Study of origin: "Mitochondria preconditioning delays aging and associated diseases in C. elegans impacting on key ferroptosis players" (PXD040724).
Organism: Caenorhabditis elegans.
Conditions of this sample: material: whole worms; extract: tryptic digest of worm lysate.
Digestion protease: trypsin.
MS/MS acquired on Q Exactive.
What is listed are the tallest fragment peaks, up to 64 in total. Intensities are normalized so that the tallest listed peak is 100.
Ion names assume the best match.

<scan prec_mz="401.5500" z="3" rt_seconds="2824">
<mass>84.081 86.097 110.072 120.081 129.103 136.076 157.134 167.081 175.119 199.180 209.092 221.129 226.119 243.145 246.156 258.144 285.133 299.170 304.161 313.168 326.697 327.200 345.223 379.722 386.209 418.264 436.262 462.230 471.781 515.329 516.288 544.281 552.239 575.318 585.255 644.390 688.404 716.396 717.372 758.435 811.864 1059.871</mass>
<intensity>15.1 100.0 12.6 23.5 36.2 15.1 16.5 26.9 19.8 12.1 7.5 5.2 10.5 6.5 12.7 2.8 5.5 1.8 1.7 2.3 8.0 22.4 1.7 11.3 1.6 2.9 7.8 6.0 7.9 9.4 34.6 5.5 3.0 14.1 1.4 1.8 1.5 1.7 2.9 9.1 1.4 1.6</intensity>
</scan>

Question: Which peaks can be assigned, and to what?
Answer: 175.119 -> y1 +R, 644.390 -> y5, 758.435 -> y6 +N, 379.722 -> y6++, 436.262 -> y7++ +I, 471.781 -> y8++ +A, 299.170 -> internal AIN, 84.081 -> imm. K-NH3, 86.097 -> imm. L/I

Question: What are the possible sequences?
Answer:
#1 EMAINKPMIR [0.99]